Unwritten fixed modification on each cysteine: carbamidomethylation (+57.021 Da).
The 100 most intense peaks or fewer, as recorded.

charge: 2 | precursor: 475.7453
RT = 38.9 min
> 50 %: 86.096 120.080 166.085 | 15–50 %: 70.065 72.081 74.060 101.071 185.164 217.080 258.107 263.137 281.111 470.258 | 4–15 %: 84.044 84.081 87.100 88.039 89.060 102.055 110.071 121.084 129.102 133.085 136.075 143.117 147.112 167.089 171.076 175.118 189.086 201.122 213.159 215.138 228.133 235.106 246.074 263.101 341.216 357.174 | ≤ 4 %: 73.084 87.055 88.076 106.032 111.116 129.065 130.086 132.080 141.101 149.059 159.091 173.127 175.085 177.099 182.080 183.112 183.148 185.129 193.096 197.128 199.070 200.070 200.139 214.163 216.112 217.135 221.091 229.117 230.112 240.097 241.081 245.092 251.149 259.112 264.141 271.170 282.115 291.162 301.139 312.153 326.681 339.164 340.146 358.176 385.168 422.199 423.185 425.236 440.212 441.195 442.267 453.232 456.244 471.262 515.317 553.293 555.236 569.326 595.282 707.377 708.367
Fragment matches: 166.085 y1; 281.111 y2; 213.159 b2; 341.216 b3; 470.258 b4; 569.326 b5; 263.101 y2-H2O; 453.232 b4-NH3; 185.164 a2; 442.267 a4; 173.127 int VT-CO; 183.112 int VT-H2O; 189.086 int TD-CO; 199.070 int TD-H2O; 200.139 int VQ-CO; 201.122 int VT; 217.080 int TD; 228.133 int VQ; 229.117 int EV; 230.112 int QE-CO; 240.097 int QE-H2O; 258.107 int QE; 339.164 int VQE-H2O; 357.174 int VQE; 456.244 int VQEV; 72.081 immonium V; 74.060 immonium T; 84.044 immonium E-H2O; 86.096 immonium L/I; 88.039 immonium D; 101.071 immonium Q; 102.055 immonium E; 120.080 immonium F; 73.084 immonium V M+1; 87.100 immonium L/I M+1; 121.084 immonium F M+1; 167.089 y1 M+1; 214.163 b2 M+1; 259.112 int QE M+1; 282.115 y2 M+1; 358.176 int VQE M+1; 471.262 b4 M+1
Peptide matches:
1. LVQEVTDF 0.98
Mods: none
Molecular formula: C43H67N9O15
Calculated mass: 949.4757 Da
Precursor error: +0.4 ppm
Matched intensity: 72%
Bonds covered: 6 of 7
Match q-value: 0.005
Neutral mass: 949.476 Da
Cleavage: one end was not made by the enzyme
Order not fixed by the main ion series: L1-V2

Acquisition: The sample: material: lung. The enzyme used for digestion was trypsin. Fragmentation | HCD.